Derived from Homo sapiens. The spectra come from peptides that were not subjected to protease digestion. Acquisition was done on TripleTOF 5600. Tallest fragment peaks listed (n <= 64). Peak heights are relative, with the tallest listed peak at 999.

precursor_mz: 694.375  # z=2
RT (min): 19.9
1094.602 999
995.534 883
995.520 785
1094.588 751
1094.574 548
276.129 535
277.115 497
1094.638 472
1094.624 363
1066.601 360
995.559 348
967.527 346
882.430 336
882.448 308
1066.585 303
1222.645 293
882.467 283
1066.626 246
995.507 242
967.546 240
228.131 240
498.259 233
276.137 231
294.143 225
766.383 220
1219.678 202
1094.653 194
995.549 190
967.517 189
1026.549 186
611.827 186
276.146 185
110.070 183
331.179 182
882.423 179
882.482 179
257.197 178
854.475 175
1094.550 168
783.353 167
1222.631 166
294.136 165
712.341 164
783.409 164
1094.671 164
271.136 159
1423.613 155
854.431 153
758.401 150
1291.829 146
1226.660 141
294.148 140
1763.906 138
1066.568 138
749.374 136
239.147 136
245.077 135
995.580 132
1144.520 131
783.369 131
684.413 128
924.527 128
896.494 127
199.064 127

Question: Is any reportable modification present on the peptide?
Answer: No, none to report.

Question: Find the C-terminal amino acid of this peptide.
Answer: Phenylalanine, symbol F.

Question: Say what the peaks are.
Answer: 294.143 is y2 | 1219.678 is y11 | 712.341 is b7 | 783.369 is b8 | 882.448 is b9 | 995.520 is b10 | 498.259 is b10++ | 1094.602 is b11 | 1222.645 is b12 | 611.827 is b12++ | 276.129 is y2-H2O | 277.115 is y2-NH3 | 854.431 is a9 | 967.527 is a10 | 1066.601 is a11

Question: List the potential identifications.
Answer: APDGSQRAVLVQF
Estimated probability: 0.99

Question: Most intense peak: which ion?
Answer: It is b11 at m/z 1094.602: the first 11 residues (APDGSQRAVLV), charge 1+.

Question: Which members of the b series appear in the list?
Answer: b7, b8, b9, b10, b11 and b12.